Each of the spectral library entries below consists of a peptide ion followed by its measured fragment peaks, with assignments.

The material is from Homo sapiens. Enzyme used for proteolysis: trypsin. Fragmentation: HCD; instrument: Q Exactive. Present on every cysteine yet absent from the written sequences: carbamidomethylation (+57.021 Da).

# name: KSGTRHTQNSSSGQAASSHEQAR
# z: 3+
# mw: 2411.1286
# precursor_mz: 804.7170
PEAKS
    175.118|78 [y1]
    246.156|53 [y2]
    320.662|62 [y5(2+)]
    374.213|140 [y3]
    407.694|99 [y7(2+)]
    443.212|136 [y8(2+)]
    478.732|79 [y9(2+)]
    503.257|169 [y4]
    505.757|103 [b9(2+)]
    530.306|61 [b5]
    533.756|53 [y10-H2O(2+)]
    534.253|54 [y10-NH3(2+)]
    549.276|106 [b10(2+)]
    571.269|87 [y11(2+)]
    575.277|53
    583.789|87 [b11-H2O(2+)]
    592.790|129 [b11(2+)]
    614.789|56 [y12(2+)]
    627.302|95 [b12-H2O(2+)]
    636.308|105 [b12(2+)]
    640.317|179 [y5]
    655.815|55 [b13-H2O(2+)]
    664.819|147 [b13(2+)]
    667.364|67 [b6]
    673.328|176
    702.323|55
    711.327|55
    719.842|63 [b14-H2O(2+)]
    720.337|127 [b14-NH3(2+)]
    727.346|244 [y6]
    728.848|392 [b14(2+)]
    733.349|55
    741.854|65
    750.367|81
    755.362|84 [b15-H2O(2+)]
    755.858|156 [b15-NH3(2+)]
    762.024|83 [y22(3+)]
    764.367|325 [b15(2+)]
    784.704|64
    785.887|64
    787.037|105
    790.383|96
    790.722|175
    792.709|92
    793.039|243
    798.715|388 [parent-H2O(3+)]
    799.044|1000 [parent-NH3(3+)]
    814.378|581 [y7]
    834.397|55 [b17-H2O(2+)]
    843.403|103 [b17(2+)]
    885.416|593 [y8]
    941.926|82 [y18(2+)]
    956.454|549 [y9]
    1019.962|77 [b20(2+)]
    1084.512|117 [y10]
    1099.013|68 [y21(2+)]
    1134.514|69
    1141.535|218 [y11]
    1142.527|242 [y22(2+)]
    1228.569|169 [y12]
    1315.594|81 [y13]
    1316.601|83 [y13 iso1]
    1328.626|55 [b13]
    1402.637|62 [y14]
$$$$
How sure: confident, 99%

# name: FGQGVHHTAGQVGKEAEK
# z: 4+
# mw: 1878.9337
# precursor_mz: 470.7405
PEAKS
    130.086|181 [y1-NH3]
    145.061|134
    147.113|218 [y1]
    169.061|115
    170.044|198
    175.119|131
    177.102|163 [a2]
    186.087|161
    187.071|117
    205.097|152 [b2]
    227.066|129
    240.133|89
    258.144|80 [y2-H2O]
    272.171|275
    275.125|91
    278.664|64
    294.155|68 [y5-NH3(2+)]
    331.208|151
    347.192|96 [y3]
    376.155|77
    380.714|71 [y7(2+)]
    394.693|70
    404.150|80
    409.230|199
    442.243|96
    452.223|68
    456.232|141
    460.723|160
    464.572|74 [y13(3+)]
    473.249|90 [y9(2+)]
    476.234|131 [y4]
    484.744|264
    487.232|97
    505.252|64
    515.247|69
    516.600|119 [y15(3+)]
    517.300|102
    541.286|131
    546.288|155
    553.614|139
    559.294|92 [y11(2+)]
    561.271|72
    566.614|63
    566.948|76
    567.262|68
    572.623|100
    578.293|178 [y17(3+)]
    584.802|211
    604.308|264
    613.311|1000
    618.819|72 [y12-H2O(2+)]
    619.321|80 [y12-H2O(2+) iso1]
    627.824|119 [y12(2+)]
    653.807|68
    654.312|70
    659.373|131
    661.349|499 [y6]
    662.814|109
    696.357|99 [y13(2+)]
    760.418|196 [y7]
    774.399|290 [y15(2+)]
    788.377|75
    945.496|122 [y9]
    954.450|75
$$$$
How sure: confident, 99%